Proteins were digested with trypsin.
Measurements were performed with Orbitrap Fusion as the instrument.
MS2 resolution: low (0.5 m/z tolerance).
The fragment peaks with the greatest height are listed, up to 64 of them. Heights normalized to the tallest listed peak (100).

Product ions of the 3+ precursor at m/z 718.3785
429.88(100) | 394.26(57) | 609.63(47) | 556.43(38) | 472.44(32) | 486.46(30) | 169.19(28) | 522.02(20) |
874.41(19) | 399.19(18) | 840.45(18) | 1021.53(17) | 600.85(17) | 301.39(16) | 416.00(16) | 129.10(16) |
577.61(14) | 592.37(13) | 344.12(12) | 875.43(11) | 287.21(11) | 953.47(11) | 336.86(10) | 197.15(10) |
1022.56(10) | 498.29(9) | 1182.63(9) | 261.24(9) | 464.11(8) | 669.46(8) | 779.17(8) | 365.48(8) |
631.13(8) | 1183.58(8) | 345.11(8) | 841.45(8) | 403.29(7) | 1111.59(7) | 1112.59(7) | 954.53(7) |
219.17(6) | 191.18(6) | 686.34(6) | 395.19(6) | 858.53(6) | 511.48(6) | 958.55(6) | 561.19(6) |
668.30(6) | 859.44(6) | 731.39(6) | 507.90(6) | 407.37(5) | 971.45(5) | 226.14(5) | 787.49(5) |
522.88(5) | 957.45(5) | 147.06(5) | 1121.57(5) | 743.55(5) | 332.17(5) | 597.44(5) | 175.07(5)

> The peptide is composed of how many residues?
Residue count: 21.

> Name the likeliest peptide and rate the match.
RVHAHADAIASALGDAVVHDK (99%)

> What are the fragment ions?
mz,ion
147.06,y1
399.19,y3
498.29,y4
597.44,y5
668.30,y6
840.45,y8
953.47,y9
556.43,y11 2+
1182.63,y12
197.15,b3 2+
464.11,b4
301.39,b5 2+
336.86,b6 2+
787.49,b7
394.26,b7 2+
858.53,b8
429.88,b8 2+
971.45,b9
486.46,b9 2+
522.02,b10 2+
600.85,b12 2+
743.55,b15 2+
779.17,b16 2+
129.10,a1 or y1-H2O

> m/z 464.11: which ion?
The annotation at m/z 464.11 is b4, which stands for the first 4 residues (RVHA), charge 1+.

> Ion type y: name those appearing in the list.
y1, y3, y4, y5, y6, y8, y9, y11 and y12.

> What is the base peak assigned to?
Peak m/z 429.88 -> b8 2+: the first 8 residues (RVHAHADA), charge 2+.

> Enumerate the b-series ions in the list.
b3, b4, b5, b6, b7, b8, b9, b10, b12, b15 and b16.